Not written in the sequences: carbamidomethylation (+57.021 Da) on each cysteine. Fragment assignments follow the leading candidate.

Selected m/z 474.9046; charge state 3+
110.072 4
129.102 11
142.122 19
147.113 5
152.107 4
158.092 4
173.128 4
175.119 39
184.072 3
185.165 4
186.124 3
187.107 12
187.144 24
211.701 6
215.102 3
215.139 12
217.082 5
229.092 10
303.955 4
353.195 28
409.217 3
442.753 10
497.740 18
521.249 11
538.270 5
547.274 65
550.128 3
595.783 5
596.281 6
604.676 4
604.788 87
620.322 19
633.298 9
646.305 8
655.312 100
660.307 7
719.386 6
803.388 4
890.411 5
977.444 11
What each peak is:
mz,ion
175.119,y1 +R
353.195,y5²⁺
497.740,y8²⁺ +SSD
547.274,y9²⁺ +V
604.788,y10²⁺ +D
655.312,y11²⁺ +T
215.139,b2 +IT
158.092,y1-NH3
186.124,y3-H2O²⁺
803.388,y6-NH3
890.411,y7-NH3
977.444,y8-NH3
538.270,y9-H2O²⁺
595.783,y10-H2O²⁺
646.305,y11-H2O²⁺
187.144,a2
187.107,internal VS
215.102,internal DV
217.082,internal TD
596.281,y10-H2O²⁺ isotope
Rank 1: ITDVSSDRCTIR, very strong
Formula: C56H99N19O22S; Monoisotopic mass: 1421.6933 Da; Error: -0.9 ppm; Intensity explained: 75%; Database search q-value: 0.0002; From protein: Titin (Ttn, A2ASS6); Residues the ladder does not order: S5-D7, R8-I11

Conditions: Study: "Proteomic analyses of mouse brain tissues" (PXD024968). Sample origin: Mus musculus. For digestion, trypsin was used. The measurements used Q Exactive HF as the mass spectrometer and HCD for fragmentation.